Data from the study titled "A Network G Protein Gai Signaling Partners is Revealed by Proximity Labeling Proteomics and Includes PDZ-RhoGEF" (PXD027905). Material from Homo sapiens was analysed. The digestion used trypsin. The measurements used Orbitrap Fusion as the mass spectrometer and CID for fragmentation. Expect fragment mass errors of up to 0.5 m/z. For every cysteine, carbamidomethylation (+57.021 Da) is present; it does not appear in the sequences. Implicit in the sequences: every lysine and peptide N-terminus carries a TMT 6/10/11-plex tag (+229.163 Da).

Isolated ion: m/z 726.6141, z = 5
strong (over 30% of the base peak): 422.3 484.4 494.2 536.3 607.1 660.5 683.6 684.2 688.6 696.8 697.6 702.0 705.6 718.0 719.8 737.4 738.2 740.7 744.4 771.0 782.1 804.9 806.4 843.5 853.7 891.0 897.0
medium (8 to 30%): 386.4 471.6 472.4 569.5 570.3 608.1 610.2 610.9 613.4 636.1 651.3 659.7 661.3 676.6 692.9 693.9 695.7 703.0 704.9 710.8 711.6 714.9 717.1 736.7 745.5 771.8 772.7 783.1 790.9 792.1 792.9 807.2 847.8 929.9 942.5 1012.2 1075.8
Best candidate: SNPSEVVEFTTCPDKPGIPVKPSVK - very high, 99%
Formula: C152[13C]16H274N34[15N]4O47S
Error: -0.4 ppm
Backbone bonds with an ion: 11 of 24
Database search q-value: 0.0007
Taxon: Homo sapiens
Measured neutral mass: 3628.034 Da
Order not shown by the fragments: S1-E5, P13-D14, P16-I18, P19-K25
Annotated peaks: 607.1 = y7 2+, 737.4 = y14 3+, 740.7 = y10 2+, 744.4 = b5, 745.5 = b5 isotope, 771.0 = y15 3+, 782.1 = b12-H2O 2+, 790.9 = b12 2+, 804.9 = y16 3+, 843.5 = b6, 853.7 = y17 3+, 897.0 = b14 2+, 942.5 = b7, 1075.8 = b15 2+